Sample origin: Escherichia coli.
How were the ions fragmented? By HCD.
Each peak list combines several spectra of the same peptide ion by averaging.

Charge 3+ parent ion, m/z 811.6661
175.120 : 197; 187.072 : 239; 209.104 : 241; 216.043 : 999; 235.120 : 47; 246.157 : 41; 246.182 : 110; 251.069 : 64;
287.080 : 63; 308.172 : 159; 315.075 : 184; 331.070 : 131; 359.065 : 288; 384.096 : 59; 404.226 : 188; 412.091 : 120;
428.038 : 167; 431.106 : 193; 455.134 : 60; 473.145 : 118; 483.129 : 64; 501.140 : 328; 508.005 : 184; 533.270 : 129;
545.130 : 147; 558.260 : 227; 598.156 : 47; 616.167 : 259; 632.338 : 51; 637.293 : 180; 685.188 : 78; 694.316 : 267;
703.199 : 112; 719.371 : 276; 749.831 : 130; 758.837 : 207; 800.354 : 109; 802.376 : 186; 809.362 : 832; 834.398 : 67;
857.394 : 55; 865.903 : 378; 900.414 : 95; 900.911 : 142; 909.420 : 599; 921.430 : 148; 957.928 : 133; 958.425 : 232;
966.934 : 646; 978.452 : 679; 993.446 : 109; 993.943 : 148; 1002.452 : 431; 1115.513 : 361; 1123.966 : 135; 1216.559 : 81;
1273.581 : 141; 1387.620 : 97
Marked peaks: {"Imm-Y(ph)": 216.043, "y16^2": 809.362, "y10": 978.452, "y19^2": 966.934, "y18^2": 909.420, "y20^2": 1002.452, "y17^2": 865.903, "y11": 1115.513, "b4": 501.140, "internal DY[Phospho]": 359.065, "y7": 719.371, "y14^2": 694.316, "b5": 616.167, "b2": 187.072, "y19-NH3^2": 958.425, "y11^2": 558.260, "y15^2": 758.837, "y1": 175.120, "y4": 404.226, "internal Y[Phospho]A": 315.075, "y13^2": 637.293, "y9": 921.430, "y20-NH3^2": 993.943, "internal DY[Phospho]AD": 545.130, "y18-NH3^2": 900.911, "y13": 1273.581, "y21^2": 1123.966, "y19-H2O^2": 957.928, "internal DY[Phospho]-CO": 331.070, "y15-H2O^2": 749.831, "y5": 533.270, "b3-H2O": 412.091, "a4": 473.145, "b6": 703.199, "y20-H2O^2": 993.446, "y16-H2O^2": 800.354, "y14": 1387.620, "y18-H2O^2": 900.414, "y12": 1216.559, "b6-H2O": 685.188, "y8": 834.398, "b4-H2O": 483.129, "internal Y[Phospho]A-CO": 287.080, "y17-NH3^2": 857.394, "y6": 632.338, "b5-H2O": 598.156, "y2": 246.157}
Proposed peptides:
1) ADY[Phospho]ADSLTENGTHGSDSVESAAR (99%)
Mods: phosphorylation on Y3
Chemical formula: C94H146N29O45P
Theoretical neutral mass: 2431.9765 Da
Matched intensity: 88%
Bond coverage: 20 of 22
Organism: Escherichia coli
Residues the ladder does not order: A1-D2, S20-A21